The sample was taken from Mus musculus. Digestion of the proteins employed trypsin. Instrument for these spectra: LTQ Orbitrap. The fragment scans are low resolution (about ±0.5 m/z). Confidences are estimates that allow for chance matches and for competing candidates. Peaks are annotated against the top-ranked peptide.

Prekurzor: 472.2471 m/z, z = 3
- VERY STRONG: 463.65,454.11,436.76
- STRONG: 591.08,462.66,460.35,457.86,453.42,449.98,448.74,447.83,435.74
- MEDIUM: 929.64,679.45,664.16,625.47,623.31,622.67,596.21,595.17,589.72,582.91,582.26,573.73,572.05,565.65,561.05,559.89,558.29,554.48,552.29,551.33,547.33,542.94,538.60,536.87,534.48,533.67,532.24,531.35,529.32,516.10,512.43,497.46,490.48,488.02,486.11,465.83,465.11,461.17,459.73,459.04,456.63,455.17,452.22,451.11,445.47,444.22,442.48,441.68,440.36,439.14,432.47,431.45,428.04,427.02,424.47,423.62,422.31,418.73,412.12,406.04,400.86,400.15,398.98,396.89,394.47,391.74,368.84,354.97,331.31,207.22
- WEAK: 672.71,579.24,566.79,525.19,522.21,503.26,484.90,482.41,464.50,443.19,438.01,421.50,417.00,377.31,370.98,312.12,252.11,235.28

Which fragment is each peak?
{"y3": 422.31, "y4": 551.33, "y5": 679.45, "y7": 929.64, "y8++": 533.67, "y9++": 591.08, "y9+++": 394.47, "y10+++": 448.74, "b4": 486.11, "b5": 623.31, "a2": 207.22}

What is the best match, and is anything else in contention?
1. AYNHHIQELQR[Label:13C(6)]: 0.99

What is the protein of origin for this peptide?
Vacuolar protein sorting-associated protein 18 homolog (Vps18, Q8R307), residues 811 to 821.

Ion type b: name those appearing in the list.
b4 and b5.